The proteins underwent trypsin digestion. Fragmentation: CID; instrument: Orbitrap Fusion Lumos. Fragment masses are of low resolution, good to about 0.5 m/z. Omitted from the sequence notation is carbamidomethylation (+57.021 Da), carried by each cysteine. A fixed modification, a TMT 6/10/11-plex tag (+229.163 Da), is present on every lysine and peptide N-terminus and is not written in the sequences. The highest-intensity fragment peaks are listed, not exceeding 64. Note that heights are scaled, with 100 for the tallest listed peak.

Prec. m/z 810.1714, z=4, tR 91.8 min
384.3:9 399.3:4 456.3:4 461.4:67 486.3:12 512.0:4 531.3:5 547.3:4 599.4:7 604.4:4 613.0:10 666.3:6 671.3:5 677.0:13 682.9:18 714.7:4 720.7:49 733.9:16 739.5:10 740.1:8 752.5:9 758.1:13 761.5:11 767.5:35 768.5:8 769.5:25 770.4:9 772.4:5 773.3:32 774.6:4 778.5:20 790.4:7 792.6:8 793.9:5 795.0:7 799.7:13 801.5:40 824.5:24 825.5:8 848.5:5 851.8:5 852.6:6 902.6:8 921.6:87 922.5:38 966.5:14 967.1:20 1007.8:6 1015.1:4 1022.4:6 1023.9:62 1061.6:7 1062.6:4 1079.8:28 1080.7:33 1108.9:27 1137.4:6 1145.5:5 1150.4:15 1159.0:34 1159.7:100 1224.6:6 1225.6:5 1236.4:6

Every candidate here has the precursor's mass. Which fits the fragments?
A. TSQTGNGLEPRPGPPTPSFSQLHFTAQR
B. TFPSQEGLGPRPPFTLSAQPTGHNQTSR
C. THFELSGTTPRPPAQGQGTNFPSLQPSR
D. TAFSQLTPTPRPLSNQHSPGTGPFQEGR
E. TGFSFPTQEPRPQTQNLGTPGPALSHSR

Answer: E

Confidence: secure
Peak assignments:
mz,ion
399.3,y3
486.3,y4
599.4,y5
767.5,y7
384.3,y7++
824.5,y8
921.6,y9
461.4,y9++
1007.8,y19++
758.1,y21+++
769.5,b5
1224.6,b9
613.0,b9++
739.5,b11++
902.6,b14++
966.5,b15++
1023.9,b16++
1108.9,b18++
1159.0,b19++
1061.6,y11-H2O
604.4,b4-H2O
848.5,b6-H2O
770.4,b5 isotope
825.5,y8 isotope
922.5,y9 isotope
1225.6,b9 isotope